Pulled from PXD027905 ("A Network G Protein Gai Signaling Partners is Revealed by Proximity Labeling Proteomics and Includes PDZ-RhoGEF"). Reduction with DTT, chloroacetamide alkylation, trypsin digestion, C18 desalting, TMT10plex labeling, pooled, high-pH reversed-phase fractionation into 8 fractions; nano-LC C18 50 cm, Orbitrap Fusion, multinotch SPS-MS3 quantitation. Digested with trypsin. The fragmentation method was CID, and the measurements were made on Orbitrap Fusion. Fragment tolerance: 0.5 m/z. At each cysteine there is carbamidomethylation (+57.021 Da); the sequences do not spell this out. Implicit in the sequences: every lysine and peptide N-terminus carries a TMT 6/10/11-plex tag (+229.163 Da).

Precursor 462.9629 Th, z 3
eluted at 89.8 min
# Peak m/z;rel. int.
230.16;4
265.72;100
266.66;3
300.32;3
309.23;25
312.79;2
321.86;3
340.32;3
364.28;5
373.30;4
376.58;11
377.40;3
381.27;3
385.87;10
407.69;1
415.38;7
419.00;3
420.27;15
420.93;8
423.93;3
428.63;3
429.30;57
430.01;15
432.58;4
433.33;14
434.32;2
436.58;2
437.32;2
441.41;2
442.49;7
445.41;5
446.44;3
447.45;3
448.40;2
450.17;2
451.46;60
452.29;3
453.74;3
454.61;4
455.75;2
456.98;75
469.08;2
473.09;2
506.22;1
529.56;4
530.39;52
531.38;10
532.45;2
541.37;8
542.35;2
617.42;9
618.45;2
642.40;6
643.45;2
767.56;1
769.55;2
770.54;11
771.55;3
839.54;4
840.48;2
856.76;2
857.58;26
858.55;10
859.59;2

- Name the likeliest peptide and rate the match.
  {"VVITQSPGK": "99%"}

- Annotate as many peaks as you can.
  y3^2+: 265.72
parent-H2O^3+: 456.98
b6^2+: 429.30
y3: 530.39
b6: 857.58
y4^2+: 309.23
b6-H2O^2+: 420.27
y2: 433.33
b5: 770.54
y3 M+1: 531.38
b6 M+1: 858.55
b5^2+: 385.87
y4: 617.42
b3: 541.37
b4: 642.40
y5^2+: 373.30
b6-H2O: 839.54
b4^2+: 321.86
b5 M+1: 771.55
y6^2+: 423.93
b4-H2O^2+: 312.79
y2 M+1: 434.32
y4 M+1: 618.45
b3 M+1: 542.35
b6-H2O M+1: 840.48
b4 M+1: 643.45

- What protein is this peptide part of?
  Transmembrane protein 185A (TMEM185A, Q8NFB2), residues 328 to 336; it is shared, with other genes numbering 1.